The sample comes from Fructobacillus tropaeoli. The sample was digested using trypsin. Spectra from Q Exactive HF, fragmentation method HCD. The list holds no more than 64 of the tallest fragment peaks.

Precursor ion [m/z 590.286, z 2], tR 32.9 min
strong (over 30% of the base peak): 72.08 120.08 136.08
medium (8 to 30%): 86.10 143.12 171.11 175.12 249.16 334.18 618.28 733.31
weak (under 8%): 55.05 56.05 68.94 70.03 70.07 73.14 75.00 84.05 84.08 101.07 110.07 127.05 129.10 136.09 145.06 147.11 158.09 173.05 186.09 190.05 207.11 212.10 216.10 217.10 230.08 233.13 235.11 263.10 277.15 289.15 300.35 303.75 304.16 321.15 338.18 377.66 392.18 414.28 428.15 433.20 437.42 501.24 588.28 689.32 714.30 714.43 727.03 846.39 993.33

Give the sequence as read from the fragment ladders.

Precursor m/z = 590.286, charge = 2+, neutral mass = 1178.557 Da.

From a start of water plus a proton (19.018), the y ions read from the C-terminal end:
y1 175.12: +156.10 = R
y2 304.16: +129.04 = E
y3 433.20: +129.04 = E
y5 618.28: +185.08 = a gap consistent with A + N, or G + Q
y6 733.31: +115.03 = D
y7 846.39: +113.08 = L/I
From the last y ion up to MH+: 333.17 = a gap, left open

b series, N-terminal end first, starting from the mass of a proton (1.007):
b2 171.11: +170.10 = a gap consistent with A + V, or G + L/I
b3 334.18: +163.07 = Y

Combined: <170.10>YLD<185.08>EER. These steps give only the mass of each gap. L stands for leucine or isoleucine, which have the same mass.

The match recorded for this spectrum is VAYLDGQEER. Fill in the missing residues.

170.10 Da is VA, whose residues add up to 170.106.
185.08 Da is GQ, whose residues add up to 185.080.
Peptide mass: 1178.557 Da (calculated).

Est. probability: 0.99
Peak assignments:
72.08	imm(V)
84.05	imm(E-H2O)
86.10	imm(L/I)
101.07	imm(Q)
136.08	imm(Y)
143.12	a2
145.06	int. DG-CO
158.09	y1-NH3
171.11	b2
173.05	int. DG
175.12	y1
186.09	int. GQ
207.11	int. AY-CO
235.11	int. AY
249.16	int. YL-CO
277.15	int. YL
304.16	y2
334.18	b3
392.18	int. YLD
433.20	y3
618.28	y5
733.31	y6
846.39	y7